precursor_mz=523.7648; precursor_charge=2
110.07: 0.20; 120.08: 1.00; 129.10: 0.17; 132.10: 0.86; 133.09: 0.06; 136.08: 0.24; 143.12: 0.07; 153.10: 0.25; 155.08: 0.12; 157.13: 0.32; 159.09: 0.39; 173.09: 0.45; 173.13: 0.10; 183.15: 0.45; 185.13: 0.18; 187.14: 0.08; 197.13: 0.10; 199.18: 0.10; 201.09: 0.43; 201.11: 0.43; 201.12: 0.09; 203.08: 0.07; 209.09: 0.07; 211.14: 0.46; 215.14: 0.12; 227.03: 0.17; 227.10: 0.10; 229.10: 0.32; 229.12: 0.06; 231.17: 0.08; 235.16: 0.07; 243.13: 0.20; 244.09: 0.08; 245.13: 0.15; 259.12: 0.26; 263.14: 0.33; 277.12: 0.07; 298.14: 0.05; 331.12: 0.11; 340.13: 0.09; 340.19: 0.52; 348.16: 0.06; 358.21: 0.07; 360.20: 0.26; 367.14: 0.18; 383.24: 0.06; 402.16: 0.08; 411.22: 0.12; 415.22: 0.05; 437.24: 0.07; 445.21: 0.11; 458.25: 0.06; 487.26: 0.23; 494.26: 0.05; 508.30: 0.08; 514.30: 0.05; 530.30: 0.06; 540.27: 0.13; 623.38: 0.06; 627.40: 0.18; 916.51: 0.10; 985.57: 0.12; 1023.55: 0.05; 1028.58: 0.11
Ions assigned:
  120.08 imm F
  132.10 y1
  173.09 a2
  201.09 b2
  263.14 y2
  340.19 int(PLE)
  348.16 b3
  358.21 int(FPL)
  360.20 y3
  437.24 int(PLEP)
  445.21 b4
  487.26 int(EFPL)
ID: AEFPLEPML - 0.99
PTMs: none | Chemical formula: C49H75N9O14S | Calculated mass: 1045.5154 Da | From protein: ATP-dependent RNA helicase DHX8 (DHX8, Q14562)

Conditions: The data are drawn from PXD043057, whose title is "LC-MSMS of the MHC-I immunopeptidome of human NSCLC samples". Taxonomy: Homo sapiens. Recorded for this sample: material: lung tumor tissue; clinical group: non-small cell lung carcinoma; extract: MHC class I immunoprecipitation (W6/32), eluted peptides. Undigested sample; no protease applied. Note that the instrument was orbitrap.